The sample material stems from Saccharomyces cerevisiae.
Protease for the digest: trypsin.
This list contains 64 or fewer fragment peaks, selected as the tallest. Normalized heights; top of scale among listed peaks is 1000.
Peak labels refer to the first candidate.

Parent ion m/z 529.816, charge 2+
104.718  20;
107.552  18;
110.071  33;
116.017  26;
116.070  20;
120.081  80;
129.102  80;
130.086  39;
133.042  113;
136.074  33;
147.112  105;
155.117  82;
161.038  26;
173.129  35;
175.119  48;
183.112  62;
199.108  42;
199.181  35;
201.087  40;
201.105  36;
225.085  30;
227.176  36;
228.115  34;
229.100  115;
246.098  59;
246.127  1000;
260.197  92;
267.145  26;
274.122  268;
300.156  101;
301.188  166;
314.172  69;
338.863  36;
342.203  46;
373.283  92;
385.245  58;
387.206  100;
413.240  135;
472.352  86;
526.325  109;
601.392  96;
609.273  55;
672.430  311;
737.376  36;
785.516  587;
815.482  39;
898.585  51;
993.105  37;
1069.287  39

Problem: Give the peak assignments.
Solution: y1-H2O 129.102, y1-NH3 130.086, a1 133.042, y1 147.112, internal LL-CO 199.181, internal AE 201.087, internal LL 227.176, a2 246.127, y2 260.197, b2 274.122, internal AEV 300.156, internal LAE 314.172, internal EVL 342.203, y3 373.283, b3 387.206, internal LAEV 413.240, y4 472.352, y5 601.392, y6 672.430, y7 785.516, y8 898.585

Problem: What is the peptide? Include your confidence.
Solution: C(cam)LLAEVLLK (very high, 99%)

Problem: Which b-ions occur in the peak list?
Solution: b2 and b3.

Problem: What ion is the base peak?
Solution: At m/z 246.127: a2, corresponding to the first 2 residues (CL), charge 1+, minus CO.

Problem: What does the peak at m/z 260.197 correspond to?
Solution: m/z 260.197 is identified as y2, representing the last 2 residues (LK), charge 1+.